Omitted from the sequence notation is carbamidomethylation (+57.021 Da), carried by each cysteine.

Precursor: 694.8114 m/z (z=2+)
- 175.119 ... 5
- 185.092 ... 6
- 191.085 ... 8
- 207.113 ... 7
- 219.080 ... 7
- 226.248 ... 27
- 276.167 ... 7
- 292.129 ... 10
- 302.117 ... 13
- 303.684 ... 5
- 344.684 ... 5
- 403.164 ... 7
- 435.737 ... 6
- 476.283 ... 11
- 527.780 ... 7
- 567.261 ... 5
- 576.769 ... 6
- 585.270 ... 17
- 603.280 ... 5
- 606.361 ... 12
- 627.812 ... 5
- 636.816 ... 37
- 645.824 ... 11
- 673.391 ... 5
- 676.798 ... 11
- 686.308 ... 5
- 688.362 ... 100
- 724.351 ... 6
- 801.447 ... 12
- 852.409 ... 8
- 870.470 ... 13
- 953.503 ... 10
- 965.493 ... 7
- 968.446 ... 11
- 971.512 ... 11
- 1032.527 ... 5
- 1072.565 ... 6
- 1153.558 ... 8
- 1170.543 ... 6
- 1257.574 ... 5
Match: MSTTS[Phospho]LPDSITR
Confidence in the match: almost certain, 99%
Mods: phosphorylation on S5
Monoisotopic mass: 1387.6054 Da
Error: +2.0 ppm
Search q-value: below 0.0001
Residues whose order the peaks leave open: P7-D8, S9-I10
Fragment assignments:
* 175.119 = y(1)
* 276.167 = y(2)
* 476.283 = y(4)
* 688.362 = y(6)
* 344.684 = y(6) 2+
* 801.447 = y(7)
* 968.446 = y(8)
* 1170.543 = y(10)
* 1257.574 = y(11)
* 219.080 = b(2)
* 870.470 = y(8)-H3PO4
* 435.737 = y(8)-H3PO4 2+
* 971.512 = y(9)-H3PO4
* 1072.565 = y(10)-H3PO4
* 576.769 = y(10)-H2O 2+
* 302.117 = b(3)-H2O
* 403.164 = b(4)-H2O
* 603.280 = b(6)-H3PO4
* 191.085 = a(2)
* 292.129 = a(3)
* 645.824 = precursor-H3PO4 2+

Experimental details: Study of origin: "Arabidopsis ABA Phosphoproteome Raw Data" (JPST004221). The sample analysed here came from Arabidopsis thaliana. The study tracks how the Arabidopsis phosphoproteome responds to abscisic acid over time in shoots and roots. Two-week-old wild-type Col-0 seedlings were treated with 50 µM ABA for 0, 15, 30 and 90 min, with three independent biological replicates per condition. Proteins were subjected to digestion with trypsin. Instrument used: Q Exactive. Fragmentation used: HCD.